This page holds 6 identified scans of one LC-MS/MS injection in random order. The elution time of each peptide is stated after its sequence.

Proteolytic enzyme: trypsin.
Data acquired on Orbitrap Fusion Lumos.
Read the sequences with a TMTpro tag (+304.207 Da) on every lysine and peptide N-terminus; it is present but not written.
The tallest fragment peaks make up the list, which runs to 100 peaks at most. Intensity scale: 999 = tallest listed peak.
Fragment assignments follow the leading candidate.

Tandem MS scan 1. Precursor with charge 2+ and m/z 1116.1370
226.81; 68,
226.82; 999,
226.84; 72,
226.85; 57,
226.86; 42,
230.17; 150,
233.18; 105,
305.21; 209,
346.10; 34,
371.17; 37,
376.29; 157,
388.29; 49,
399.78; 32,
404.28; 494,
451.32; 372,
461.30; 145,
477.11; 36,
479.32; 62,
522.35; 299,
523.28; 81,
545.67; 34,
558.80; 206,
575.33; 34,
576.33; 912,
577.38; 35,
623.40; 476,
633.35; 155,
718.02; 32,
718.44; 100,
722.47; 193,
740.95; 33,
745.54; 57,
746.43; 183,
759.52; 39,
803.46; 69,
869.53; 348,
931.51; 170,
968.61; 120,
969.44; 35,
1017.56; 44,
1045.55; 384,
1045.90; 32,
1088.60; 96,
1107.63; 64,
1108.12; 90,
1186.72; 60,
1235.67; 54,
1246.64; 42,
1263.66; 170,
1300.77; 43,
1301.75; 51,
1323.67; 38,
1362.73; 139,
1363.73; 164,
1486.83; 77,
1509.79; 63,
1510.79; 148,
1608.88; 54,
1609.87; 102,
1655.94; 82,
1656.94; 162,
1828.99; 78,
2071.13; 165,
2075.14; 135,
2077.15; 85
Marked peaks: 451.32 is y1 +K, 522.35 is y2 +A, 623.40 is y3 +T, 722.47 is y4 +V, 869.53 is y5 +F, 968.61 is y6 +V, 1186.72 is y8 +AF, 1655.94 is y13, 404.28 is b1 +V, 461.30 is b2 +G, 576.33 is b3 +N[+0.9840], 633.35 is b4 +G, 746.43 is b5 +I, 803.46 is b6 +G, 931.51 is b7 +Q, 1045.55 is b8 +N, 1263.66 is b10 +AF, 1362.73 is b11 +V, 1509.79 is b12 +F, 1246.64 is b10-NH3, 376.29 is a1, 718.44 is a5, 1017.56 is a8, 1235.67 is a10, 371.17 is internal GQNA, 305.21 is intact tag, 1363.73 is b11 13C, 1656.94 is y13 13C
Sequence: VGN[+0.9840]GIGQNAFVFVTAK
Reliability: 0.99
tR = 84.5 min

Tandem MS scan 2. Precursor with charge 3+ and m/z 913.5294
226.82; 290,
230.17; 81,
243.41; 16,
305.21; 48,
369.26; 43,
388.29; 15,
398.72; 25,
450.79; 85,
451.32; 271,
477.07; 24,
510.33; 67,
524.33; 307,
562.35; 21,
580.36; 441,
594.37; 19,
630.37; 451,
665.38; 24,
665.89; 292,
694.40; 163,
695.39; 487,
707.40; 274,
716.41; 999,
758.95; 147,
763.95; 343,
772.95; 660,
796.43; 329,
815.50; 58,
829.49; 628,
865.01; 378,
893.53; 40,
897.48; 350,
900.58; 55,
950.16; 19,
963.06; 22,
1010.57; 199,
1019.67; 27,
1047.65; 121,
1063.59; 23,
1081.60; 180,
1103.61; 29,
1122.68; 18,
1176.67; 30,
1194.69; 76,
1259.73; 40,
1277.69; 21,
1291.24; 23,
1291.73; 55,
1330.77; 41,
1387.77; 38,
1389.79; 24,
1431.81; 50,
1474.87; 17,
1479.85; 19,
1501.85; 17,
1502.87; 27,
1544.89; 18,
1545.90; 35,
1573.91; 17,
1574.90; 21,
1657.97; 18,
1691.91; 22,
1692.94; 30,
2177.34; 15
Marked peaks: 451.32 is y1 +K, 580.36 is y2 +E, 695.39 is y3 +N[+0.9840], 796.43 is y4 +T, 398.72 is y4²⁺, 897.48 is y5 +T, 1010.57 is y6 +L, 1081.60 is y7 +A, 1194.69 is y8 +L, 1479.85 is y11 +ATI, 369.26 is b1²⁺ +K, 900.58 is b2 +Y, 450.79 is b2²⁺, 1047.65 is b3 +F, 524.33 is b3²⁺, 1259.73 is b5 +PD, 630.37 is b5²⁺, 1330.77 is b6 +A, 665.89 is b6²⁺, 1431.81 is b7 +T, 716.41 is b7²⁺, 1544.89 is b8 +I, 772.95 is b8²⁺, 1657.97 is b9 +L, 829.49 is b9²⁺, 865.01 is b10²⁺ +A, 562.35 is y2-H2O, 1063.59 is y7-H2O, 707.40 is b7-H2O²⁺, 763.95 is b8-H2O²⁺, 963.06 is b12-H2O²⁺, 305.21 is intact tag
Sequence: KYFPDATILALTTN[+0.9840]EK
Reliability: 0.99
tR = 84.8 min

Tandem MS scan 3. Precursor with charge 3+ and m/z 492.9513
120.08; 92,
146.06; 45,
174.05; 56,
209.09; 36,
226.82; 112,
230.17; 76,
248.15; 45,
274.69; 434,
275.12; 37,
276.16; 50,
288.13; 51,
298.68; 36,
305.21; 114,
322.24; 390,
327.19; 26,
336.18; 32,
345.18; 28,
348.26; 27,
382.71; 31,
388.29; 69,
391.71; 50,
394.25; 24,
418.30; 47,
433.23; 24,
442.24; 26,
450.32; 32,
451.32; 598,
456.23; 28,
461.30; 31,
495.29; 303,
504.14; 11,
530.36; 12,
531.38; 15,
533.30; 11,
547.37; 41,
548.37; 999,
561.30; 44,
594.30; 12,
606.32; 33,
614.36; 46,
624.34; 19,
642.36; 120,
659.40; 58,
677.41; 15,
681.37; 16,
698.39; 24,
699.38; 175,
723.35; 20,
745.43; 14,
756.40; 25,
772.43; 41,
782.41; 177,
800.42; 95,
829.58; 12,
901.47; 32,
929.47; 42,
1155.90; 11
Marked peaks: 451.32 is y1 +K, 548.37 is y2 +P, 274.69 is y2²⁺, 677.41 is y3 +E, 495.29 is b1 +W[+3.9949], 642.36 is b2 +F, 699.38 is b3 +G, 800.42 is b4 +T, 929.47 is b5 +E, 530.36 is y2-H2O, 659.40 is y3-H2O, 624.34 is b2-H2O, 681.37 is b3-H2O, 782.41 is b4-H2O, 614.36 is a2, 772.43 is a4, 901.47 is a5, 120.08 is immonium F, 305.21 is intact tag
Sequence: W[+3.9949]FGTEPK
Reliability: 0.90
tR = 65.8 min

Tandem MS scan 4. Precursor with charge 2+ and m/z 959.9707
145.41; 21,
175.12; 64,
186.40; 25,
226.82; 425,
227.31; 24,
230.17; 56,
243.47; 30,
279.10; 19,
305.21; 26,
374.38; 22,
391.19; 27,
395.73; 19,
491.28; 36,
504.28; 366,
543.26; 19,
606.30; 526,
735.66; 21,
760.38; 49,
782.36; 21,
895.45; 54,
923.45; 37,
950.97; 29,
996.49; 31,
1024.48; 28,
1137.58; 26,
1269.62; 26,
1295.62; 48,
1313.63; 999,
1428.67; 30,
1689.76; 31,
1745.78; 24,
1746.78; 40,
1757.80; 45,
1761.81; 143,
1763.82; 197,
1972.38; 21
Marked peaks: 175.12 is y1 +R, 391.19 is y3 +SE, 504.28 is y4 +L, 782.36 is y6 +YD, 895.45 is y7 +L, 996.49 is y8 +T, 1313.63 is y11 +PGY, 1428.67 is y12 +D, 491.28 is b2 +GE, 606.30 is b3 +D, 760.38 is b5 +PG, 923.45 is b6 +Y, 1024.48 is b7 +T, 1137.58 is b8 +L, 1295.62 is y11-H2O, 950.97 is p-H2O²⁺, 279.10 is internal YD, 305.21 is intact tag
Sequence: GEDPGYTLYDLSER
Reliability: 0.99
tR = 68.0 min

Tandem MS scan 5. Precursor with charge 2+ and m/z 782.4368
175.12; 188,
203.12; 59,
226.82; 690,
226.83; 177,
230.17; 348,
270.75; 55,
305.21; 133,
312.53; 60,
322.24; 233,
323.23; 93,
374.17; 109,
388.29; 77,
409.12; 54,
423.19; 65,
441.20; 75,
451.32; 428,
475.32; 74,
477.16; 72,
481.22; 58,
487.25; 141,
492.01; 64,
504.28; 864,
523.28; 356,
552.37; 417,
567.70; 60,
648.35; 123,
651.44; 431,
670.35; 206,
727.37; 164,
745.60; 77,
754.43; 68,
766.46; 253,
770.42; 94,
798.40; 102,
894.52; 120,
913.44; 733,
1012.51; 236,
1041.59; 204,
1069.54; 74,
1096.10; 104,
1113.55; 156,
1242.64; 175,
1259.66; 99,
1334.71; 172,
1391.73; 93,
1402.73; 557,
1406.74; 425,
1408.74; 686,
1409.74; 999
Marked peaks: 451.32 is y1 +K, 552.37 is y2 +T, 651.44 is y3 +V, 766.46 is y4 +D, 894.52 is y6 +GA, 1041.59 is y7 +F, 523.28 is b1 +W[+31.9898], 670.35 is b2 +F, 727.37 is b3 +G, 798.40 is b4 +A, 913.44 is b5 +D, 1012.51 is b6 +V, 1113.55 is b7 +T, 770.42 is a4, 305.21 is intact tag
Sequence: W[+31.9898]FGADVTK
Reliability: 0.90
tR = 68.0 min

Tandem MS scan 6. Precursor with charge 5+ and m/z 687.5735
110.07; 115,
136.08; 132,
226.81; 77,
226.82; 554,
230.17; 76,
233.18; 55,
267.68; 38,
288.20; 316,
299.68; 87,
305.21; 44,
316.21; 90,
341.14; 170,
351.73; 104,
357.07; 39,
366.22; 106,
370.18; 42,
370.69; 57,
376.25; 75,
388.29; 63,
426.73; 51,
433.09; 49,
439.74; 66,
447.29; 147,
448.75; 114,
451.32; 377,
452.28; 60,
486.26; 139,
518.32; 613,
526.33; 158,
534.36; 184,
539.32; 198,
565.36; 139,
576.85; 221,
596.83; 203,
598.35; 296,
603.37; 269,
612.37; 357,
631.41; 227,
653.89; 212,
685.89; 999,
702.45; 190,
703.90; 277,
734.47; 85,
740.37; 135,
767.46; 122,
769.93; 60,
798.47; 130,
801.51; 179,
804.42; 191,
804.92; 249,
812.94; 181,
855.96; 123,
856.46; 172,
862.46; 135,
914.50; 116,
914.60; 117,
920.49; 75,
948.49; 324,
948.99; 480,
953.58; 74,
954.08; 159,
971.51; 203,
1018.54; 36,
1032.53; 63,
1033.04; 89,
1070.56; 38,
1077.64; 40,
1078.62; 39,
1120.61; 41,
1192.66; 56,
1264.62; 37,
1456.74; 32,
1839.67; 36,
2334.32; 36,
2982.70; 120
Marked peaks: 288.20 is y2 +LR, 1077.64 is y6, 539.32 is y6²⁺, 1192.66 is y7 +D, 596.83 is y7²⁺, 703.90 is y9²⁺ +TI, 812.94 is y10²⁺ +W[+31.9898], 862.46 is y11²⁺ +V, 948.49 is y13²⁺ +GD, 1032.53 is y15²⁺ +PA, 376.25 is b1 +A, 447.29 is b2 +A, 518.32 is b3 +A, 631.41 is b4 +I, 702.45 is b5 +A, 801.51 is b6 +V, 914.60 is b7 +I, 526.33 is b8²⁺ +H, 576.85 is b9²⁺ +T, 612.37 is b10²⁺ +A, 685.89 is b11²⁺ +M[+15.9949], 769.93 is b13²⁺ +PA, 855.96 is b15²⁺ +GD, 804.42 is y10-NH3²⁺, 603.37 is b10-H2O²⁺, 341.14 is internal PAGD, 110.07 is immonium H, 305.21 is intact tag, 804.92 is y10-NH3²⁺ 13C, 856.46 is b15²⁺ 13C, 948.99 is y13²⁺ 13C, 1033.04 is y15²⁺ 13C
Sequence: AAAIAVIHTAM[+15.9949]PAGDVW[+31.9898]TIDQNKDLR
Reliability: 0.90
tR = 74.0 min